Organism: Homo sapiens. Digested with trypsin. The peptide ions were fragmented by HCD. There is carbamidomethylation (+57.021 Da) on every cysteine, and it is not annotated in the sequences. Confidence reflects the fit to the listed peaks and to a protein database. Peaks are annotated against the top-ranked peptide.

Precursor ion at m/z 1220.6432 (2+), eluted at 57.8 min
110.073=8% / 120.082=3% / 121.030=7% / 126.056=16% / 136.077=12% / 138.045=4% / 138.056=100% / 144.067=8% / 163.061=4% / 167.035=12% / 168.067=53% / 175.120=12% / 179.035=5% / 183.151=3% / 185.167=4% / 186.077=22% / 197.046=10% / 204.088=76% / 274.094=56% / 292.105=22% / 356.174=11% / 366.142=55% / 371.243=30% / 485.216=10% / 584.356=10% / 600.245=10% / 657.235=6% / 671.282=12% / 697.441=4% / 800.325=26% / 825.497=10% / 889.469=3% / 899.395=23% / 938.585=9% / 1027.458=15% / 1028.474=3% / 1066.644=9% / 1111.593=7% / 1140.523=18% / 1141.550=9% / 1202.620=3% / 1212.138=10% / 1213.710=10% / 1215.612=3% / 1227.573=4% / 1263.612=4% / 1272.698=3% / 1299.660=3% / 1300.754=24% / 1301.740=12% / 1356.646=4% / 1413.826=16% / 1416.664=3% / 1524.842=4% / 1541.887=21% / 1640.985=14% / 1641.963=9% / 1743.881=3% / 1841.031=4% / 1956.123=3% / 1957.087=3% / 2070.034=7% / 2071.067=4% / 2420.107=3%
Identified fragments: 371.243 (y3) | 800.325 (b7) | 1300.754 (y11) | 899.395 (b8) | 1541.887 (y13) | 1413.826 (y12) | 1027.458 (b9) | 671.282 (b6) | 175.120 (y1) | 356.174 (b3) | 600.245 (b5) | 485.216 (b4) | 825.497 (y7) | 1212.138 (precursor-17^2) | 584.356 (y5) | 1213.710 (y10) | 1066.644 (y9) | 938.585 (y8) | 110.073 (imm. H) | 2070.034 (b18) | 1111.593 (y19^2) | 1227.573 (b11) | 697.441 (y6) | 1841.031 (y16) | 120.082 (imm. F)
Possible sequences: {"AFHEDAEVQLSFQLQINVPVR": 0.99}
Formula: C110H170N30O33
Precursor mass error: +7.0 ppm
Bond coverage: 17 of 20
Source protein: Platelet-derived growth factor receptor beta (PDGFRB, P09619)
Residues: 398-418
Organism: Homo sapiens
Observed mass: 2439.272 Da
Residues whose order the peaks leave open: A1-F2, N17-V18, P19-V20